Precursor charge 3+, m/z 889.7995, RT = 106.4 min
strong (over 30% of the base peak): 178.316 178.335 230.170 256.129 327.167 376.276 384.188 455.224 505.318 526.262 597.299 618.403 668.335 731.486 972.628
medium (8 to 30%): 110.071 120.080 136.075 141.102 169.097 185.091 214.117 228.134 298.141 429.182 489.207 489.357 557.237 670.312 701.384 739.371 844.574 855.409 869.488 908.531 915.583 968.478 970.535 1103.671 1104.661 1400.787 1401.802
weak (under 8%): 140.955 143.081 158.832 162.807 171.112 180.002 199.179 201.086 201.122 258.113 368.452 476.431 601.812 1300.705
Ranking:
1) [+42.0106]-AAAAGAAAAAAAEGEAPAEMGALLLEK[+229.1629], 99%
Matched intensity: 66% | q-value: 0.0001 | Taxon: Homo sapiens | Precursor neutral mass: 2666.377 Da | Residues whose order the peaks leave open: A1-A2, A11-E19, G21-A22
Peak annotations: [(376.276, "y1+"), (505.318, "y2+"), (618.403, "y3+"), (731.486, "y4+"), (844.574, "y5+"), (972.628, "y7+"), (1103.671, "y8+"), (185.091, "b2+"), (256.129, "b3+"), (327.167, "b4+"), (384.188, "b5+"), (455.224, "b6+"), (526.262, "b7+"), (597.299, "b8+"), (668.335, "b9+"), (739.371, "b10+"), (228.134, "a3+"), (141.102, "internal AP-CO"), (143.081, "internal AA"), (169.097, "internal AP"), (201.086, "internal AE"), (214.117, "internal AAA"), (298.141, "internal EAP"), (429.182, "internal PAEM"), (557.237, "internal PAEMGA"), (230.170, "intact tag")]

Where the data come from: The origin of the sample is Homo sapiens. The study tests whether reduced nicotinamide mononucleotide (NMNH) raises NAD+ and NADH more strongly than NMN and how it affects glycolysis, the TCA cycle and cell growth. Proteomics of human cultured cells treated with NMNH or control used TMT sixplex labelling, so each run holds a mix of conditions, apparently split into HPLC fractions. Sample conditions: material: cultured cells. Proteins were cut into peptides with trypsin. Instrument used: Orbitrap Fusion Lumos. Fragmentation used: HCD.